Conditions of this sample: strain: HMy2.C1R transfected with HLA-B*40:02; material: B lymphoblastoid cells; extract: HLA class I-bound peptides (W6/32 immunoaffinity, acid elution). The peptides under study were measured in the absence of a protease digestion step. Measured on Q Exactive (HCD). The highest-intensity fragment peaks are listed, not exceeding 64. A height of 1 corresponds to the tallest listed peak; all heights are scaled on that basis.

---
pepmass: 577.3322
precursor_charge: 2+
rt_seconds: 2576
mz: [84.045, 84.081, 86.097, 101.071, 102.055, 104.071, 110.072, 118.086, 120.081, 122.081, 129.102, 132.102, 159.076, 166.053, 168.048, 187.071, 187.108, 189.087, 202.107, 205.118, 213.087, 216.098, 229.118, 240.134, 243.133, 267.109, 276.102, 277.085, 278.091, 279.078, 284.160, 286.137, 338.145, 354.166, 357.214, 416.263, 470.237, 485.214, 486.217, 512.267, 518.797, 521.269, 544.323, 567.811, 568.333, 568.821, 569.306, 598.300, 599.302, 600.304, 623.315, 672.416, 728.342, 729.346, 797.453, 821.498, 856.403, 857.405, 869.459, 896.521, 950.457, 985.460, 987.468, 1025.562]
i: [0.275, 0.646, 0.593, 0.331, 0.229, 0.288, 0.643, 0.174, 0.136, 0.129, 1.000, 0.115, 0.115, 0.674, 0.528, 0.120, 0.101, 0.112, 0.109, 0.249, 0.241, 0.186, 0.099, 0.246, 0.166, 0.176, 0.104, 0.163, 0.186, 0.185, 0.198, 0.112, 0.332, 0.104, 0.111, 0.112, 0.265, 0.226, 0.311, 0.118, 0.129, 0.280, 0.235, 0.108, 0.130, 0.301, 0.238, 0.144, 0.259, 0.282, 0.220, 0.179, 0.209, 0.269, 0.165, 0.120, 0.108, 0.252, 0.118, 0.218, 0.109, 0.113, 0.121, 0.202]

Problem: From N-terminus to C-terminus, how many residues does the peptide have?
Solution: The peptide is 10 residues long.

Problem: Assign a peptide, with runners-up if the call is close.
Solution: KEVTLIHSQV (prob. 99%)

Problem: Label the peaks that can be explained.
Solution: {"y(1)": 118.086, "y(4)": 470.237, "y(7)": 797.453, "y(8)": 896.521, "y(9)": 1025.562, "b(3)": 357.214, "b(9)^2": 518.797, "y(2)-NH3": 229.118, "b(2)-H2O": 240.134, "precursor-H2O^2": 568.333, "precursor-NH3^2": 568.821, "imm. E-H2O": 84.045, "imm. K-NH3": 84.081, "imm. L/I": 86.097, "imm. Q": 101.071, "imm. E": 102.055, "imm. H": 110.072}

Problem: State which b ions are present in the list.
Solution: b3 and b9.